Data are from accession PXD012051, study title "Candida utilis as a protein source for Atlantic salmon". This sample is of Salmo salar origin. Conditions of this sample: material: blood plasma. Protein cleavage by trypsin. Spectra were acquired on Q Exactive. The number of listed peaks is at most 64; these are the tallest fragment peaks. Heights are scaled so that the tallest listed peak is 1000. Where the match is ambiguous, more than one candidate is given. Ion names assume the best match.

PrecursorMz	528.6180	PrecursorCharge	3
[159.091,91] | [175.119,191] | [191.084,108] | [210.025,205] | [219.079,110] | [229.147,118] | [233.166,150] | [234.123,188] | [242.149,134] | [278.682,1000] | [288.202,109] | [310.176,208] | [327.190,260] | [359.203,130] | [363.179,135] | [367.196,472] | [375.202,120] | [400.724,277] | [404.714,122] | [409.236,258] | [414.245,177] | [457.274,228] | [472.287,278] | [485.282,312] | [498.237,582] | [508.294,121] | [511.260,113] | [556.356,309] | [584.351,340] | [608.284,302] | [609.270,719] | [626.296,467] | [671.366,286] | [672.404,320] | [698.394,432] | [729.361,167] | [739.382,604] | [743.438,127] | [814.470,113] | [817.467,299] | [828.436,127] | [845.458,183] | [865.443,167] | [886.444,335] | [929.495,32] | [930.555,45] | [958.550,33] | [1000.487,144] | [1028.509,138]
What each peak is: y2 (310.18) | y3 (367.20) | y4 (498.24) | y5 (626.30) | y6 (739.38) | y7 (886.44) | y8 (1000.49) | b3 (414.25) | b4 (485.28) | b5 (584.35) | b6 (698.39) | b7 (845.46) | b8 (958.55) | y5-NH3 (609.27) | b7-NH3 (828.44) | a5 (556.36) | a7 (817.47) | a8 (930.56) | int. IQ (242.15) | int. NFI (375.20)
Best hit: RKEAVNFIQMGYK (prob. 99%)
Chemical formula: C71H114N20O19S
Theoretical neutral mass: 1582.8290 Da
Mass error: +2.0 ppm
Matched intensity: 51%
Bonds covered: 9 of 12
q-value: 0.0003
From protein: LOW QUALITY PROTEIN: complement C3 (LOC106586139, A0A1S3PMF1)
Residues: 1028-1040
Measured neutral mass: 1582.832 Da
Stretches of unproven order: R1-E3, Y12-K13